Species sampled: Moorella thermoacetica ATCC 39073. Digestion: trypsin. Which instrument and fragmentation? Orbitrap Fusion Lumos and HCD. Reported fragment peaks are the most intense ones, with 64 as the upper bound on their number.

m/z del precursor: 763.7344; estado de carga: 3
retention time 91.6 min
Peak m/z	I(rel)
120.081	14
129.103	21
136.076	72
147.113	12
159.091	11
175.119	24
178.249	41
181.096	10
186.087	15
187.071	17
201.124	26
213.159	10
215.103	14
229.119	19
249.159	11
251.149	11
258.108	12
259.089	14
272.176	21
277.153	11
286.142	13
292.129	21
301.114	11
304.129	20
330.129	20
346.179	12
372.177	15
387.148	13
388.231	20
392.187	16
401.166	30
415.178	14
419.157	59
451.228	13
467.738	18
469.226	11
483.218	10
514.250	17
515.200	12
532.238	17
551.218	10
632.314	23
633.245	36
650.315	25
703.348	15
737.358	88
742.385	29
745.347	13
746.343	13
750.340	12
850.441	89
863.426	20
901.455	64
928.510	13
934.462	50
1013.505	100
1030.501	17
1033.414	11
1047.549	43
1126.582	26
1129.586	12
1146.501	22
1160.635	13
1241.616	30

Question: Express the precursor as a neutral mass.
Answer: By the relation M = (m/z − 1.00728) × 3, M is 2288.181 Da.

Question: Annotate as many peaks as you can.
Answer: 147.113 -> y(1) | 632.314 -> y(7) | 703.348 -> y(8) | 901.455 -> y(10) | 451.228 -> y(10)²⁺ | 1030.501 -> y(11) | 251.149 -> b(2) | 750.340 -> b(7) | 863.426 -> b(8) | 934.462 -> b(9) | 467.738 -> b(9)²⁺ | 1047.549 -> b(10) | 1160.635 -> b(11) | 129.103 -> y(1)-H2O | 186.087 -> int AGG | 159.091 -> imm W

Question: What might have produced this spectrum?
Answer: {"IHPDTGELALLVEPTAGGWGAGK": "almost certain"}

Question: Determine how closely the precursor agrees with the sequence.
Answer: A theoretical m/z of 763.7340 puts the error at +0.6 ppm.

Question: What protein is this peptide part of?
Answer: 5-oxoprolinase (ATP-hydrolyzing) (Moth_1966, Q2RH25), residues 385 to 407; it is shared, with other genes numbering 1.